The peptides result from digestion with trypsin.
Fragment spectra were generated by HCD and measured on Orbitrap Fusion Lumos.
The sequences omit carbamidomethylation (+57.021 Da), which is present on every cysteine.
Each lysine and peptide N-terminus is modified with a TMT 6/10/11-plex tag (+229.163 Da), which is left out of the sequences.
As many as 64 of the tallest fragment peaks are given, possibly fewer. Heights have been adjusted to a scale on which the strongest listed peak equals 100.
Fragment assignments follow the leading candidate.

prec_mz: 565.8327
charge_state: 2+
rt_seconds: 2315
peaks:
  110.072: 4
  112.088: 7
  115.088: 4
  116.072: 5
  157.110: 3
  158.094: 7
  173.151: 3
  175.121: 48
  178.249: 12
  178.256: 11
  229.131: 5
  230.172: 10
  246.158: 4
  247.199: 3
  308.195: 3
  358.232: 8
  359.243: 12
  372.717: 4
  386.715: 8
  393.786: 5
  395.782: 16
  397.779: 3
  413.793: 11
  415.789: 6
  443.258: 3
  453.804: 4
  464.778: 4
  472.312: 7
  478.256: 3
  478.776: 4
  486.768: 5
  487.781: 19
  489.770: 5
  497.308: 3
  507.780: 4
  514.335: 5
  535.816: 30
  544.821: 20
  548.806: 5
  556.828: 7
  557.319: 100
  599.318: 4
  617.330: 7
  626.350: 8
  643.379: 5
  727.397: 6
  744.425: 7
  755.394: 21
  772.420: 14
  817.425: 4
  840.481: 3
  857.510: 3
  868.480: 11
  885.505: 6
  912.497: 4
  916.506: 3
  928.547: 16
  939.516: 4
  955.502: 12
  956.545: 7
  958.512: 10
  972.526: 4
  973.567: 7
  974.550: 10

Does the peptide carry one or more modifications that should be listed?
No reportable modification.

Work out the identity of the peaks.
- y1 +R, 175.121
- y2 +A, 246.158
- y3 +L, 359.243
- y5 +EE, 617.330
- b1 +Q, 358.232
- b2 +R, 514.335
- b3 +E, 643.379
- b4 +E, 772.420
- b4²⁺, 386.715
- b5 +L, 885.505
- b5²⁺, 443.258
- b6 +A, 956.545
- b6²⁺, 478.776
- y1-H2O, 157.110
- y1-NH3, 158.094
- y2-NH3, 229.131
- y5-H2O, 599.318
- b2-NH3, 497.308
- b3-NH3, 626.350
- b4-NH3, 755.394
- b5-NH3, 868.480
- b6-NH3, 939.516
- a4, 744.425
- a5, 857.510
- a6, 928.547
- p-H2O²⁺, 556.828
- p-NH3²⁺, 557.319
- immonium R-NH3, 112.088
- intact tag, 230.172

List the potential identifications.
QREELAR
Estimated probability: 99%